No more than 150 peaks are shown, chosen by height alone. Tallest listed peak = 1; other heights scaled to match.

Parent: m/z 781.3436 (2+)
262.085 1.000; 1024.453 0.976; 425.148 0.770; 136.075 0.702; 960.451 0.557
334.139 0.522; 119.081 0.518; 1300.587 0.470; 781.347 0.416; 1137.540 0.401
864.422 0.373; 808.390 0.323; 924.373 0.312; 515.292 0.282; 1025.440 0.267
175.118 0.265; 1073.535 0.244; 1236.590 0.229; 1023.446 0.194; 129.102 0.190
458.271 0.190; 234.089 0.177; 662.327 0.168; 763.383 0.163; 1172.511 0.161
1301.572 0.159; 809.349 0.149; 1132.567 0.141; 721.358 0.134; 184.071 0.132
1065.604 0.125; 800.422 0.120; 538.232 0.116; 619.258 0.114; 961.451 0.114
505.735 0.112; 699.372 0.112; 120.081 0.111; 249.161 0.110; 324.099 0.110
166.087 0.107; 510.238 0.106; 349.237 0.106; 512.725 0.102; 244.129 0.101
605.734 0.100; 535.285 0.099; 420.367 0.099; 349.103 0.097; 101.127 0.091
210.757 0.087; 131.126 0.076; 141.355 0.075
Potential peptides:
* TC[Carbamidomethyl]YLC[Carbamidomethyl]TTM[Oxidation]GPSVR [almost certain, 99%]
Calculated monoisotopic mass: 1560.6735 Da; Intensity explained: 56%; Bond coverage: 8 of 12
Peak identities:
m/z 136.075: Imm-Y
m/z 175.118: y1
m/z 234.089: a2
m/z 262.085: b2
m/z 324.099: int(C[Carbamidomethyl]Y)
m/z 425.148: b3
m/z 458.271: y4
m/z 510.238: a4
m/z 512.725: y9^2
m/z 515.292: y5
m/z 538.232: b4
m/z 662.327: y6
m/z 699.372: y7-CH4SO
m/z 781.347: parent^2
m/z 800.422: y8-CH4SO
m/z 864.422: y8
m/z 960.451: y9-CH4SO
m/z 961.451: y9-CH4SO 13C
m/z 1024.453: y9
m/z 1073.535: y10-CH4SO
m/z 1137.540: y10

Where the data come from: Derived from Marchantia polymorpha. Sample conditions: run type: fraction series; material: thallus with rhizoids; pooled conditions: Tak-1, Tak-2, Mpfer-1, Mpmri-1; extract: strong cation exchange fractionation; fraction: SCX fraction 6. Enzymatic digestion was performed using trypsin. The measurements used Q Exactive Plus as the mass spectrometer and HCD for fragmentation.